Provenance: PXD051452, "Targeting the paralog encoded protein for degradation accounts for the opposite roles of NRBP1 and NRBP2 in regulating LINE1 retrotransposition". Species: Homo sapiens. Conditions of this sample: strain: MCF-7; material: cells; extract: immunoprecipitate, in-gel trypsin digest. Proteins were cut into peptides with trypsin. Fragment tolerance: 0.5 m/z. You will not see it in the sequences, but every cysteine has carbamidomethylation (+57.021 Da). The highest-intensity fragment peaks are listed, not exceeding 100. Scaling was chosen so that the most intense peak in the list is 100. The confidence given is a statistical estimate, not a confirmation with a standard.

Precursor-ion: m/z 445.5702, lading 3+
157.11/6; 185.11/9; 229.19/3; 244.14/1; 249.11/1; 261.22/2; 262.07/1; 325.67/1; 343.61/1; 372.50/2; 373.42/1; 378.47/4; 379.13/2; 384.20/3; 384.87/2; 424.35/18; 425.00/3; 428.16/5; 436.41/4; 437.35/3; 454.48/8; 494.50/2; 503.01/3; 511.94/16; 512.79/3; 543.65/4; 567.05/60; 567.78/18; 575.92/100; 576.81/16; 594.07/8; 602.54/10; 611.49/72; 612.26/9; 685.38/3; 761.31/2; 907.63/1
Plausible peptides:
1. LAQDKEEM[+15.9949]KVK	secure
Formula: C56H99N15O20S | Monoisotopic mass: 1333.6912 Da | Bond coverage: 5 of 10 | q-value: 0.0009 | Protein match: Golgin subfamily A member 2 (GOLGA2, Q08379) | Residues: 871-881 | Species: Homo sapiens | Neutral mass: 1333.689 Da | Residues whose order the peaks leave open: K5-E6, E7-K11
Fragment assignments:
| m/z | ion |
|---|---|
| 454.48 | y7²⁺ |
| 511.94 | y8²⁺ +D |
| 575.92 | y9²⁺ +Q |
| 611.49 | y10²⁺ +A |
| 185.11 | b2 +LA |
| 428.16 | b4 +QD |
| 685.38 | b6 +KE |
| 229.19 | y2-NH3 |
| 567.05 | y9-H2O²⁺ |
| 602.54 | y10-H2O²⁺ |